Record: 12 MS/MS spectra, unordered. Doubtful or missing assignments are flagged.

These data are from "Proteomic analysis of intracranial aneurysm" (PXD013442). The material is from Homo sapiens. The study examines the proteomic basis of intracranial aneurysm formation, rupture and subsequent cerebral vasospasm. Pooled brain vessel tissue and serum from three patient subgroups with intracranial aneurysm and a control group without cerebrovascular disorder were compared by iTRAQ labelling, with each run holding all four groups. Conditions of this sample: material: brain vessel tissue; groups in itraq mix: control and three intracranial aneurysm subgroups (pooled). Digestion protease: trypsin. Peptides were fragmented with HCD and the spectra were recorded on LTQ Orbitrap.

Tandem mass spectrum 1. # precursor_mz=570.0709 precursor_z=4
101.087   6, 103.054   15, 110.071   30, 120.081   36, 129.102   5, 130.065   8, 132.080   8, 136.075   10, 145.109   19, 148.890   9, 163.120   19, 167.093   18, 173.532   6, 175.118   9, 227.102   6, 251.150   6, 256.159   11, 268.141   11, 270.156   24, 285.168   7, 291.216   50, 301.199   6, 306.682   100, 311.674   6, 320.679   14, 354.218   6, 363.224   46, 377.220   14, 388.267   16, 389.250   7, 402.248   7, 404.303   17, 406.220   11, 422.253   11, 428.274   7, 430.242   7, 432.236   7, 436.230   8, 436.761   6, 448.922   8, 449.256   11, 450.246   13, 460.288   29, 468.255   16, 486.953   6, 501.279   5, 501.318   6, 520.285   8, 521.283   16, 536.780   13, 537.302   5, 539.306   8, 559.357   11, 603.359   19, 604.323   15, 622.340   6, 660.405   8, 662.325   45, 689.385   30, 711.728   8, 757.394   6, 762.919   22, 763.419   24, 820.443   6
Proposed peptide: [+144.1021]-SLH[+57.0215]TLFGDK[+144.1021]LC[+57.0215]TVATLR, tentative
Annotated peaks: y1 (175.118), y3 (389.250), y4 (460.288), y5 (559.357), y6 (660.405), y7 (820.443), y9(2+) (603.359), y11(2+) (689.385), y12(2+) (762.919), b3 (539.306), b3(2+) (270.156), b4(2+) (320.679), b5(2+) (377.220), b8(2+) (536.780), b9(3+) (448.922), b4-18 (622.340), b4-18(2+) (311.674), internal DK[+144.1021]L (501.318), imm H (110.071), imm F (120.081), intact tag (145.109), b9(3+) 13C (449.256), y12(2+) 13C (763.419)

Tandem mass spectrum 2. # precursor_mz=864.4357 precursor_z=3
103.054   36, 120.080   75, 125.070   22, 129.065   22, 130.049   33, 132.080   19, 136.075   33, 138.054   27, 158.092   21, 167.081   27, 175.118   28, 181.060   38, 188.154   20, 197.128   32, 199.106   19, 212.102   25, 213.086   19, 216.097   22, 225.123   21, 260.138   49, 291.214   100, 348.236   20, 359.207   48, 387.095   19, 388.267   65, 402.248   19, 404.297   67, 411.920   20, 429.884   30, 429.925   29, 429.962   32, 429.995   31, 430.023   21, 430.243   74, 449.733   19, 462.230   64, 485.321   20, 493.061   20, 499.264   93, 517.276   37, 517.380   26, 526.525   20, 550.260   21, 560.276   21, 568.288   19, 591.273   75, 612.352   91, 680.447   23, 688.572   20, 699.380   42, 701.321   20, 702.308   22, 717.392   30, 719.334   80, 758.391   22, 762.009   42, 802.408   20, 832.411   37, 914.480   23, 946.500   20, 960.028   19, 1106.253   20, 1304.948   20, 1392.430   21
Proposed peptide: [+144.1021]-DVASLSSQLQDTQELLQEE[+57.0215]TR, fair / [+144.1021]-DVASLSSQLQDTQELLQE[+57.0215]ETR, speculative
Annotated peaks, assuming the first: y1 (175.118), y3 (462.230), y4 (591.273), y5 (719.334), y6 (832.411), b1 (260.138), b2 (359.207), b3 (430.243), b4 (517.276), b6 (717.392), y1-17 (158.092), y5-18 (701.321), y5-17 (702.308), b4-18 (499.264), b5-18 (612.352), b6-18 (699.380), b8-18 (914.480), a3 (402.248)

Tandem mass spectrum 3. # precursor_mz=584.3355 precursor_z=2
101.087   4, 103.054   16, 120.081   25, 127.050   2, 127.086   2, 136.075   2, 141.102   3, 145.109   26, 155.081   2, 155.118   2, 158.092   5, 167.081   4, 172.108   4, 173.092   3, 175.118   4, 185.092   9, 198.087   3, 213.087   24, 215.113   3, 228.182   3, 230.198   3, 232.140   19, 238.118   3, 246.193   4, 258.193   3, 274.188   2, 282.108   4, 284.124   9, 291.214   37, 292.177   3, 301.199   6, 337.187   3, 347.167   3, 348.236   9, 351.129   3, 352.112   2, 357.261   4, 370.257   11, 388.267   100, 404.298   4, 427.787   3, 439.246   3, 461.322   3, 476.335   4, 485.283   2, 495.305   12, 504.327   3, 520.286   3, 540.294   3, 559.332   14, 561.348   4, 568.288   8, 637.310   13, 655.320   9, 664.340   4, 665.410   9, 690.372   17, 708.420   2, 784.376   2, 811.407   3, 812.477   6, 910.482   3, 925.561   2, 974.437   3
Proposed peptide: [+144.1021]-LVFGFLN[+0.9840]GR, good
Modifications: an iTRAQ 4-plex tag on the N-terminus and deamidation on N7 | Monoisotopic mass: 1166.6570 Da | Matched intensity: 23% | Protein's organism: Homo sapiens | Residues whose order the peaks leave open: none
Annotated peaks: y1 (175.118), y2 (232.140), y3 (347.167), y6 (664.340), y7 (811.407), y8 (910.482), b1 (258.193), b2 (357.261), b3 (504.327), b4 (561.348), b5 (708.420), y1-17 (158.092), y2-17 (215.113), a1 (230.198), a3 (476.335), imm F (120.081), intact tag (145.109)

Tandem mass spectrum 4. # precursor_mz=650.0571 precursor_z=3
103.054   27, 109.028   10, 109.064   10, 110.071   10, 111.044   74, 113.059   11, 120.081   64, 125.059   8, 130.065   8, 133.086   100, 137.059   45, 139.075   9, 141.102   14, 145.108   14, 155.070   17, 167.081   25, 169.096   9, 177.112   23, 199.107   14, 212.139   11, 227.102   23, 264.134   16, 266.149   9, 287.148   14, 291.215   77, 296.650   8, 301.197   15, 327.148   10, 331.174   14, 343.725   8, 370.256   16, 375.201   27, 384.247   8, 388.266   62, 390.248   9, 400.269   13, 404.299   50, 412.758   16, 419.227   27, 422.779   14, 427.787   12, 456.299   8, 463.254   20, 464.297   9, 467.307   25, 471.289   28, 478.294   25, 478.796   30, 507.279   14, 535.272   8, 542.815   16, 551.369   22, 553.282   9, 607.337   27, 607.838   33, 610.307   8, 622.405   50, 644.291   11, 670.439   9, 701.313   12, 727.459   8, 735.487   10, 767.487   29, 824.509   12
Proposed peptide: [+144.1021]-K[+144.1021]VE[-18.0106]SLQEEIAFLK[+144.1021], tentative / [+144.1021]-K[+144.1021]VES[-18.0106]LQEEIAFLK[+144.1021], speculative
Annotated peaks, assuming the first: y1 (291.215), y2 (404.299), y3 (551.369), y4 (622.405), y5 (735.487), b6(2+) (478.294), b7(2+) (542.815), b8(2+) (607.337), imm F (120.081), intact tag (145.108), b6(2+) 13C (478.796), b8(2+) 13C (607.838)

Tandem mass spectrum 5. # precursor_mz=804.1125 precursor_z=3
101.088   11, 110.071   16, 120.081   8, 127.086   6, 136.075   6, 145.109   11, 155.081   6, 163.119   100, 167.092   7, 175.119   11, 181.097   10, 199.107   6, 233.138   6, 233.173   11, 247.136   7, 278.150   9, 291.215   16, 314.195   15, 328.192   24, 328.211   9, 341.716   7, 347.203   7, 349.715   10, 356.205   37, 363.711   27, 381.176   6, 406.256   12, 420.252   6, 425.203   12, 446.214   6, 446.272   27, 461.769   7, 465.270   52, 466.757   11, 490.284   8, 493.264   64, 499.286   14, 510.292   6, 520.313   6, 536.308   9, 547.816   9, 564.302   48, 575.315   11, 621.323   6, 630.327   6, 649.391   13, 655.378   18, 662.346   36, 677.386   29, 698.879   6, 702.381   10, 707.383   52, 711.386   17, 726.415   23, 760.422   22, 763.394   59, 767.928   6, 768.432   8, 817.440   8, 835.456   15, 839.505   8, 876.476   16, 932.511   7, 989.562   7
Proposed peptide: unassigned

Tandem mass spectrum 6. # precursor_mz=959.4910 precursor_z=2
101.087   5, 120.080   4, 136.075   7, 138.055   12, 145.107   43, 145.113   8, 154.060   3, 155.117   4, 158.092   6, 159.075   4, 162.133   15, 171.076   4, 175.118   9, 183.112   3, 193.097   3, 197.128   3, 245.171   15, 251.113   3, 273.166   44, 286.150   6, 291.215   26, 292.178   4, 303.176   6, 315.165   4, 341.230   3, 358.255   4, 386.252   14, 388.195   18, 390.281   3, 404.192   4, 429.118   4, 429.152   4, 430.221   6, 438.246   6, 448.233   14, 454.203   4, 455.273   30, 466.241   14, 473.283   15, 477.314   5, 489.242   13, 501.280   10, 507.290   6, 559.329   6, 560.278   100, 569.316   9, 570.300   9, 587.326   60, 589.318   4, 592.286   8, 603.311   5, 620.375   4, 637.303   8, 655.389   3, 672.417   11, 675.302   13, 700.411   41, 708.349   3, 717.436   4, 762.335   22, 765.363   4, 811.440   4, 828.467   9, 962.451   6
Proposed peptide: [+144.1021]-QISNLQQSISDAE[+57.0215]QR, good
Modifications: an iTRAQ 4-plex tag on the N-terminus and carbamidomethylation on E13 | Monoisotopic mass: 1916.9674 Da | Matched intensity: 60% | Protein's organism: Homo sapiens | Residues whose order the peaks leave open: S8-I9
Annotated peaks: y1 (175.118), y2 (303.176), y3 (489.242), y4 (560.278), y5 (675.302), y6 (762.335), y8 (962.451), b1 (273.166), b2 (386.252), b3 (473.283), b4 (587.326), b5 (700.411), b6 (828.467), y1-17 (158.092), y2-17 (286.150), b3-18 (455.273), b4-18 (569.316), b4-17 (570.300), b6-17 (811.440), a1 (245.171), a2 (358.255), a4 (559.329), a5 (672.417), internal ISN (315.165)

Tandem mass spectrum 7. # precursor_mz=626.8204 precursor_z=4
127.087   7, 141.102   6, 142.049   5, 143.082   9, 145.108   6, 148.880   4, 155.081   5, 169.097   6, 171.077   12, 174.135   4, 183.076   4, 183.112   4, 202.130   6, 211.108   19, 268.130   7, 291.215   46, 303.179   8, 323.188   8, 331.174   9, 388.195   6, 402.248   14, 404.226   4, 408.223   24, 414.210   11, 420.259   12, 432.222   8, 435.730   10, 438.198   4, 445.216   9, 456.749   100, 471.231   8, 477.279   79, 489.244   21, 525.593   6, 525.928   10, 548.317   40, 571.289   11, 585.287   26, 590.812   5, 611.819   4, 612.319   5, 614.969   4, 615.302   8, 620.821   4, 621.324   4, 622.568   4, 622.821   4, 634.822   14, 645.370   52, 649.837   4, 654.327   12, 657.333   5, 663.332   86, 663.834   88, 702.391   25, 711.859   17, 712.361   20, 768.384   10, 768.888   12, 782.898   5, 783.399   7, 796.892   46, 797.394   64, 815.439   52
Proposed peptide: [+144.1021]-GETGPAGRP[+15.9949]GEVGPP[+15.9949]GPP[+15.9949]GPAGEK[+144.1021], fair
Annotated peaks: y1 (291.215), y2 (420.259), y3 (477.279), y4 (548.317), y5 (645.370), y5(2+) (323.188), y6 (702.391), y7 (815.439), y7(2+) (408.223), y8(2+) (456.749), b1 (202.130), b2 (331.174), b3 (432.222), b4 (489.244), b6 (657.333), b8(2+) (435.730), b11(2+) (585.287), b12(2+) (634.822), b13(2+) (663.332), b14(2+) (711.859), b15(2+) (768.384), b16(2+) (796.892), y2-18 (402.248), b3-18 (414.210), b4-18 (471.231), b13-18(2+) (654.327), a1 (174.135), a2 (303.179), a3 (404.226), precursor-17(4+) (622.568), internal GP-28 (127.087), internal PA-28 (141.102), internal P[+15.9949]G-28 (143.082), internal GP (155.081), internal PA (169.097), internal P[+15.9949]G (171.077), internal PP[+15.9949]-28 (183.112), internal PP[+15.9949] (211.108), internal GPP[+15.9949] (268.130), internal P[+15.9949]GPP[+15.9949]G (438.198), intact tag (145.108), precursor-17(4+) 13C (622.821), b13(2+) 13C (663.834), b14(2+) 13C (712.361), b15(2+) 13C (768.888), b16(2+) 13C (797.394)

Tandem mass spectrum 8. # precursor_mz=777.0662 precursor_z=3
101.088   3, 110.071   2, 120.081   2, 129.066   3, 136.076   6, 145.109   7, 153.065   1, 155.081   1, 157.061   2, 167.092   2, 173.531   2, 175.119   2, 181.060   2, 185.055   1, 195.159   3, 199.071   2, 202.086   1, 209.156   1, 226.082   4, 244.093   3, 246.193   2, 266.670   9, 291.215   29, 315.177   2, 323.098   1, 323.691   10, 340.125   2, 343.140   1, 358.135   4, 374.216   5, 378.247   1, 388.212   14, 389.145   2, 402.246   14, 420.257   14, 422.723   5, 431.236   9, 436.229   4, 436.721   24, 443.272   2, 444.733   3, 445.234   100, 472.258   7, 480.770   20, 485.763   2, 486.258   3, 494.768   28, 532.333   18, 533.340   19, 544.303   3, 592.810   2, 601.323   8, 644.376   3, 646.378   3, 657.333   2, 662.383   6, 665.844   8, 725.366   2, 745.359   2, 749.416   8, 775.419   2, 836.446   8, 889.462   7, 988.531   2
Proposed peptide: [+144.1021]-K[+144.1021]DNENVVNEYSSELEK[+144.1021], firm
Modifications: an iTRAQ 4-plex tag on the N-terminus, an iTRAQ 4-plex tag on K1 and an iTRAQ 4-plex tag on K16 | Monoisotopic mass: 2328.1811 Da | Matched intensity: 81% | Protein's organism: Homo sapiens | Termini: one end was not made by the enzyme | Residues whose order the peaks leave open: none
Annotated peaks: y1 (291.215), y2 (420.257), y3 (533.340), y4 (662.383), y5 (749.416), y6 (836.446), b1(2+) (209.156), b2 (532.333), b2(2+) (266.670), b3 (646.378), b3(2+) (323.691), b4 (775.419), b4(2+) (388.212), b5 (889.462), b5(2+) (445.234), b6 (988.531), b6(2+) (494.768), b7(2+) (544.303), b8(2+) (601.323), b9(2+) (665.844), y2-18 (402.246), y4-18 (644.376), b3-17(2+) (315.177), b5-18(2+) (436.229), b5-17(2+) (436.721), b6-18(2+) (485.763), b6-17(2+) (486.258), b8-17(2+) (592.810), b9-17(2+) (657.333), internal NE-18 (226.082), internal NE (244.093), internal NEN-18 (340.125), internal NEN (358.135), imm Y (136.076), intact tag (145.109)

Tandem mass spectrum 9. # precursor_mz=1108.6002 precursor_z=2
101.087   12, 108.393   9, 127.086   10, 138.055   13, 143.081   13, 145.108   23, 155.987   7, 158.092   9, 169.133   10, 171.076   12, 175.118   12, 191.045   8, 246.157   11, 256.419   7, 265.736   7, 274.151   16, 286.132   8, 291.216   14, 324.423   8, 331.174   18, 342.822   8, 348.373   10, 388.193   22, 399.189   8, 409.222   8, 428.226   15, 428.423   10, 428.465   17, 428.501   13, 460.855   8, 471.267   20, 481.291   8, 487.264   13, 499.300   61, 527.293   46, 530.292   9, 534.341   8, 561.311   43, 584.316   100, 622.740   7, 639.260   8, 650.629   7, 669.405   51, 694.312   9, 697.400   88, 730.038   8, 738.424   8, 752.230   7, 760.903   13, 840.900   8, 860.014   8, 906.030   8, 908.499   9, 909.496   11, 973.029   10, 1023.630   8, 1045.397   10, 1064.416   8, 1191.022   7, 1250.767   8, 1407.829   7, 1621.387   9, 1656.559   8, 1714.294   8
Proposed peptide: [+144.1021]-EGPVGLP[+15.9949]GIDGRP[+15.9949]GPIGPAGAR, fair
Annotated peaks: y1 (175.118), y2 (246.157), y5 (471.267), y8 (738.424), y10 (908.499), y12(2+) (561.311), b1 (274.151), b2 (331.174), b3 (428.226), b4 (527.293), b5 (584.316), b6 (697.400), y1-17 (158.092), a4 (499.300), a6 (669.405), internal P[+15.9949]G-28 (143.081), internal P[+15.9949]G (171.076), internal P[+15.9949]GID (399.189), intact tag (145.108)

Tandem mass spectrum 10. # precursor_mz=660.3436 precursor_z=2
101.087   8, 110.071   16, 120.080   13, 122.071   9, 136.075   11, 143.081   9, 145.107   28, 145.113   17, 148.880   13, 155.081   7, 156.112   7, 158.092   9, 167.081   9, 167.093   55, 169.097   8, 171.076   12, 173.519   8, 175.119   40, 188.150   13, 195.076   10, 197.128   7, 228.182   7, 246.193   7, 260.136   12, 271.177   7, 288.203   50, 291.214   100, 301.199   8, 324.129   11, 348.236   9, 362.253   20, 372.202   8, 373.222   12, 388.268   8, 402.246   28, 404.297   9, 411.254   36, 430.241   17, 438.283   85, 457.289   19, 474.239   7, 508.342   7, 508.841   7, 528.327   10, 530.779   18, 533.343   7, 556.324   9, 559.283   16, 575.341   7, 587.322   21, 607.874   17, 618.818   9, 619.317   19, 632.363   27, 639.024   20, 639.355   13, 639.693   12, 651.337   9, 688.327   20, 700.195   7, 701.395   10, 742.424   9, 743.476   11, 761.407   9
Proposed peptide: [+144.1021]-DLGEEH[+57.0215]FK[+144.1021], fair
Annotated peaks: y1 (291.214), y2 (438.283), y3 (632.363), y4 (761.407), y6(2+) (474.239), y7(2+) (530.779), b1 (260.136), b2 (373.222), b3 (430.241), b4 (559.283), b5 (688.327), y4-18(2+) (372.202), a3 (402.246), precursor-18(2+) (651.337), imm H (110.071), imm F (120.080)

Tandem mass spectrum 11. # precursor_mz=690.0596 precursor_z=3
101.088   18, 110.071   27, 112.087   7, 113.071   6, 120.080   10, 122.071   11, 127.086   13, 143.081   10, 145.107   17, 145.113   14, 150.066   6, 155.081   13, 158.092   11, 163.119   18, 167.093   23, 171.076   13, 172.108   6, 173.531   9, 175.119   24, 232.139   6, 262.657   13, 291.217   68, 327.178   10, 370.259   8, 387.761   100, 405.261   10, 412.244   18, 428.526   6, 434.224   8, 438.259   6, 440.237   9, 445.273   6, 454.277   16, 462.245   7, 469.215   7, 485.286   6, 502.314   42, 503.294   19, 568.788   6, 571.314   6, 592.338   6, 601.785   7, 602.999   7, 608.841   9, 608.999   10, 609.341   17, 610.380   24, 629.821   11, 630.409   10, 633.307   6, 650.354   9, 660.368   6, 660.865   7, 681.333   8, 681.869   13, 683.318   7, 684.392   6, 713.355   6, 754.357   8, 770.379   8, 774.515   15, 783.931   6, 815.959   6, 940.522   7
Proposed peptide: [+144.1021]-VHGPGIQSGTTN[+0.9840]K[+144.1021]PNK[+144.1021], fair
Annotated peaks: y1 (291.217), y2 (405.261), y3 (502.314), y4 (774.515), y4(2+) (387.761), y5(2+) (445.273), y13(2+) (815.959), y15(3+) (608.999), b3 (438.259), b5 (592.338), b13(2+) (783.931), y3-17 (485.286), y9-18(2+) (609.341), precursor-17(3+) (684.392), imm H (110.071)

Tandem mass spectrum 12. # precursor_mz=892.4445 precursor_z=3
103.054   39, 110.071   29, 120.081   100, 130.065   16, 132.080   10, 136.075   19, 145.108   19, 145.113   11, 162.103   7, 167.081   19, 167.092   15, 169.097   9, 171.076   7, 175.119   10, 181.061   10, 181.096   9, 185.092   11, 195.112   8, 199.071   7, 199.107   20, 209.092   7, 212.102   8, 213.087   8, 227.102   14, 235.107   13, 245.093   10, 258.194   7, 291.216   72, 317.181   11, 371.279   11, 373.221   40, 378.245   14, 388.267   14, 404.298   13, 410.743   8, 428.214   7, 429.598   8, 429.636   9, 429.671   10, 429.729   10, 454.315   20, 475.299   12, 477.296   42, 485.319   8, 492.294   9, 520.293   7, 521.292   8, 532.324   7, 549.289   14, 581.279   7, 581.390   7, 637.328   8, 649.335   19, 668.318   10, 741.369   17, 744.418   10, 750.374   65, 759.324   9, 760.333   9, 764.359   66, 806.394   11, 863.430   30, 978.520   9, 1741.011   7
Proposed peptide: [+144.1021]-IDFEDVIAEPEGTHSFD[-18.0106]GIWK[+144.1021], fair
Annotated peaks: y1 (291.216), y2 (477.296), y5 (744.418), y7 (978.520), y10(2+) (637.328), y12(2+) (750.374), b1 (258.194), b2 (373.221), b3 (520.293), b4 (649.335), b5 (764.359), b6 (863.430), y8-18(2+) (549.289), y12-18(2+) (741.369), a3 (492.294), internal EP-28 (199.107), internal EP-18 (209.092), internal EP (227.102), internal SF (235.107), internal FD[-18.0106] (245.093), imm H (110.071), imm F (120.081), intact tag (145.108)